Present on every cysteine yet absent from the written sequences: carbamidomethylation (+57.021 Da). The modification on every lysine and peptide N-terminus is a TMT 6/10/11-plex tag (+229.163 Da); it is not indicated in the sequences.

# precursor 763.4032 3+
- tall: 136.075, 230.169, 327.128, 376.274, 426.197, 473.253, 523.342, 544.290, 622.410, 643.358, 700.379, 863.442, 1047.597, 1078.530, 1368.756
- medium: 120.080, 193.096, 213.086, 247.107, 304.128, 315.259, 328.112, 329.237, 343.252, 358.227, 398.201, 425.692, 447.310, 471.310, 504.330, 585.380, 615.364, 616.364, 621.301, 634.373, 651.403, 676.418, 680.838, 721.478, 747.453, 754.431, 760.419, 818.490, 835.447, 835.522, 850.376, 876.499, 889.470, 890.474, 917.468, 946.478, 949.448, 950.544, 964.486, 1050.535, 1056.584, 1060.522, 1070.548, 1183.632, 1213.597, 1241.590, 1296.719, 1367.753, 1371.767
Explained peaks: 376.274 is y1, 523.342 is y2, 622.410 is y3, 721.478 is y4, 835.522 is y5, 950.544 is y6, 1047.597 is y7, 358.227 is b2, 473.253 is b3, 544.290 is b4, 643.358 is b5, 700.379 is b6, 863.442 is b7, 964.486 is b8, 1078.530 is b9, 1241.590 is b10, 818.490 is y5-NH3, 946.478 is b8-H2O, 1060.522 is b9-H2O, 615.364 is a5, 835.447 is a7, 1050.535 is a9, 1213.597 is a10, 213.086 is internal-PD, 327.128 is internal-PDN, 426.197 is internal-PDNV, 120.080 is F immonium, 136.075 is Y immonium, 230.169 is whole tag
Sequence: GAN(+0.98)AVGYTNYPDNVVFK (secure, 99%)
Modifications: deamidation on N3
Error: -0.6 ppm
Explained intensity: 74%
From protein: pyruvate carboxylase (PC, A0ABI8ASF2)
Residues: 710-726
Taxon: Felis catus
Stretches of unproven order: G1-A2

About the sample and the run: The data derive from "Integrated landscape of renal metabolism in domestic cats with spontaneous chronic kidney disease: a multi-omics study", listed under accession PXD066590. The sample was sourced from Felis catus. Digest: trypsin. Tandem mass spectra were obtained on Orbitrap Fusion Lumos.